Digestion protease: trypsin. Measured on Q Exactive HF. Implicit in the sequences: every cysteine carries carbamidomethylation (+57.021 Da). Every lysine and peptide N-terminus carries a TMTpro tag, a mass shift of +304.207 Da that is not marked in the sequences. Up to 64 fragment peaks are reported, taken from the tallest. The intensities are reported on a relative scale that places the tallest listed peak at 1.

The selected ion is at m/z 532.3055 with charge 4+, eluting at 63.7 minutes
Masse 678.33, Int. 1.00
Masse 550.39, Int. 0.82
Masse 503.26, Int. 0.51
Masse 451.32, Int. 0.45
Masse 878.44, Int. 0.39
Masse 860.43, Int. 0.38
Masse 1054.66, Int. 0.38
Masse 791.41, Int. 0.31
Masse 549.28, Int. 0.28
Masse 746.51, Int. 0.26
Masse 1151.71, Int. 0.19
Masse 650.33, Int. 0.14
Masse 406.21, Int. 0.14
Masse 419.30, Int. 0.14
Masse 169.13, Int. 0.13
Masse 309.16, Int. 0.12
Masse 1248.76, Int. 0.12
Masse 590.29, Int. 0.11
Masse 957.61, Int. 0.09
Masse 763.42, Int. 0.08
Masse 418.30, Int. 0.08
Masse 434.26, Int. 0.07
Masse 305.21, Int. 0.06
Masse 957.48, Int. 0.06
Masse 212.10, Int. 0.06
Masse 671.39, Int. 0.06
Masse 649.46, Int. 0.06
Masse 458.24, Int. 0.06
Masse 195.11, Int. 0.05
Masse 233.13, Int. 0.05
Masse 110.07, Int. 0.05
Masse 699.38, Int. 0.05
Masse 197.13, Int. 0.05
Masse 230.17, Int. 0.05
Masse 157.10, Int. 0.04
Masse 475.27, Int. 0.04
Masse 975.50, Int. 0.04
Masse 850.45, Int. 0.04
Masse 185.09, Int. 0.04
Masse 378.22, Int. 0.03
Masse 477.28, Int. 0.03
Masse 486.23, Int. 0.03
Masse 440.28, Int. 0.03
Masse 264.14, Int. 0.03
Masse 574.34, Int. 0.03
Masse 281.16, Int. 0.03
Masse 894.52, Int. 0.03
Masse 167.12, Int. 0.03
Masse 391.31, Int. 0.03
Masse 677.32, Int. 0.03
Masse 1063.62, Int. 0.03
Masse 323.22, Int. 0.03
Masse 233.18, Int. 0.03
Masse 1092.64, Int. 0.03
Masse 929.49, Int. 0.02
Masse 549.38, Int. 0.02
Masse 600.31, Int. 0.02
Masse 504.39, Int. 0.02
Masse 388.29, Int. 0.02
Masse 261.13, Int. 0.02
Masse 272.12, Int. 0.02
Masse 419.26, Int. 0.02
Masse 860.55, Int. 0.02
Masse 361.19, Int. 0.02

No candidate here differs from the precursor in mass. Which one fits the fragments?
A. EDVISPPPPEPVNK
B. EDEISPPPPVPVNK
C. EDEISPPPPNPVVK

C = EDEISPPPPNPVVK. b and y ions matched to peaks: 3 for A, 12 for B and 15 for C.

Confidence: almost certain
Matched peaks: 678.33 is b3, 550.39 is y2, 503.26 is int(PPPPN), 451.32 is y1, 878.44 is b5, 860.43 is b5-H2O, 1054.66 is y7, 791.41 is b4, 549.28 is b2, 746.51 is y4, 1151.71 is y8, 650.33 is a3, 406.21 is int(PPPN), 169.13 is int(PV-CO), 309.16 is int(PPN), 1248.76 is y9, 957.61 is y6, 763.42 is a4, 434.26 is b1, 305.21 is whole tag, 957.48 is b6-H2O, 212.10 is int(PN), 649.46 is y3, 195.11 is int(PP), 197.13 is int(PV), 157.10 is int(SP-CO), 975.50 is b6, 850.45 is a5, 185.09 is int(SP), 167.12 is int(PP-CO), 600.31 is int(PPPPNP), 860.55 is y5